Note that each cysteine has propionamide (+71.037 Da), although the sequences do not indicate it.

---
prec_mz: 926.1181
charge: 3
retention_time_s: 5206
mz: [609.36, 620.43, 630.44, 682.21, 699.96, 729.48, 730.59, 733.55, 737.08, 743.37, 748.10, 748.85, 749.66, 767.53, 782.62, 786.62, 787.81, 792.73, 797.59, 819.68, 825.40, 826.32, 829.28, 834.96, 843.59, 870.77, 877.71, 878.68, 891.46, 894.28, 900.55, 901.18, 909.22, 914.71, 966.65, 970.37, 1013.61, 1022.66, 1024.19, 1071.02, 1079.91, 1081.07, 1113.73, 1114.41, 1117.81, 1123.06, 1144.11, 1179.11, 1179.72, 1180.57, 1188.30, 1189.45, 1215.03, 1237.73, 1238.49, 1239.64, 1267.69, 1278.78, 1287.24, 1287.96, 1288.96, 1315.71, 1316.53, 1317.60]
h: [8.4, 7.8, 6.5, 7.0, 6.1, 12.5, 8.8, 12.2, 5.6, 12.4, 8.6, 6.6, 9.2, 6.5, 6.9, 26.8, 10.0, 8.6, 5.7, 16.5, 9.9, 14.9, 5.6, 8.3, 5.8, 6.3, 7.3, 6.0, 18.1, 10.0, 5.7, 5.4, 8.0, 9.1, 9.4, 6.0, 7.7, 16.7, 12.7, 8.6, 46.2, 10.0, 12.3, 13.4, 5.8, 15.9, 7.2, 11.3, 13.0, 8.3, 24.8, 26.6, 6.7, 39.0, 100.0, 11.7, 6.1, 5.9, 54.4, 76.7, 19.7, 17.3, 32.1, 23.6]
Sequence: IQHSITAQDHQPTPDSCIISMVVGQ
Posterior probability: 0.99
Next best: none close
Modifications: only the fixed ones
Formula: C117H190N34O40S2
Theoretical neutral mass: 2775.3320 Da
Mass error: +0.2 ppm
Explained intensity: 22%
Bonds covered: 8 of 24
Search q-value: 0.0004
From protein: Nuclear transport factor 2 (NUTF2, P61970)
Species: Homo sapiens
Peptide ends: one end was not made by the enzyme
Order taken from the database: I1-Q11, P12-T13, P14-I18, S20-M21
Identified fragments: 620.43 -> y6+, 630.44 -> b11++, 729.48 -> b13++, 733.55 -> y7+ or b7-H2O+, 1022.66 -> b18++, 1113.73 -> b20-H2O++ or b10-H2O+, 1179.11 -> b21-H2O++, 1188.30 -> b21++, 1237.73 -> b22++, 1287.24 -> b23++, 1315.71 -> b24++

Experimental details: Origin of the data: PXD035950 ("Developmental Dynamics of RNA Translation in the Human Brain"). Taxonomy: Homo sapiens. Sample details: material: neurons. The sample was digested using trypsin. The instrument was LTQ Orbitrap Velos, and the fragmentation method was CID. Low-resolution MS/MS; allow 0.5 m/z on fragment masses.